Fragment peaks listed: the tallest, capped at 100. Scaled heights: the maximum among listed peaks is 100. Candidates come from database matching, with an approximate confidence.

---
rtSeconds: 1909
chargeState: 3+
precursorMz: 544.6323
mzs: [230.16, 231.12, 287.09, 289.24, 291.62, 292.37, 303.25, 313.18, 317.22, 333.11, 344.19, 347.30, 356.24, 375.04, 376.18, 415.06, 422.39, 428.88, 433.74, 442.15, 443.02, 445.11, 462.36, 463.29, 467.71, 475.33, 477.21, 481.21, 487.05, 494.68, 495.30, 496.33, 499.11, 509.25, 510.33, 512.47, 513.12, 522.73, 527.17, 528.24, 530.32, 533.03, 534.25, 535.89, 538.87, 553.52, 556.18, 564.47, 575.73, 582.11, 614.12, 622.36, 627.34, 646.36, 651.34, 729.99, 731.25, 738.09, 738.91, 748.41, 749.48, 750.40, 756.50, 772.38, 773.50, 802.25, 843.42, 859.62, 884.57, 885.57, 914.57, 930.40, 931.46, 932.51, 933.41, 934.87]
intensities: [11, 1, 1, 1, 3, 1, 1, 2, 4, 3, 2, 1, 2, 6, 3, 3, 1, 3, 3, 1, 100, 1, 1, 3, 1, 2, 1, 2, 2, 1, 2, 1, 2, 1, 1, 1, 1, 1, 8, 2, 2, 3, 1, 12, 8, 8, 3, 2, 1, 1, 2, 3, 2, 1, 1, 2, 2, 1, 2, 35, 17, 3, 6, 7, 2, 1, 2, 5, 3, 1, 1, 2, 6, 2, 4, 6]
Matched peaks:
* 463.29 = y2
* 748.41 = y5
* 553.52 = y6^2
* 527.17 = b4
* 884.57 = b5
* 443.02 = b5^2
* 528.24 = b4+i
* 749.48 = y5+i
* 885.57 = b5+i
Top hit: [+42.0106]-MESHK[+229.1629]PSTSK[+229.1629] [firm]
PTMs: acetylation on the N-terminus, a TMT 6/10/11-plex tag on K5 and a TMT 6/10/11-plex tag on K10
Molecular formula: C64[13C]8H120N16[15N]2O22S
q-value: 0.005
Order taken from the database: M1-H4, P6-T8, S9-K10

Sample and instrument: The study covers Homo sapiens and Mus musculus. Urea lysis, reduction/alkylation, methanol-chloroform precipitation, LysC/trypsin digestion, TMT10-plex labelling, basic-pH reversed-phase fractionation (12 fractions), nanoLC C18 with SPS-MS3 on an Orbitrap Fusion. The sample: material: hippocampus; tmt channels: Ubqln2 knockout and wild type littermates mixed; method: TMT10-plex SPS-MS3, Orbitrap Fusion; fraction: 3. Enzymatic digestion was performed using trypsin. The peptide ions were fragmented by CID. The fragment scans are low resolution (about ±0.5 m/z).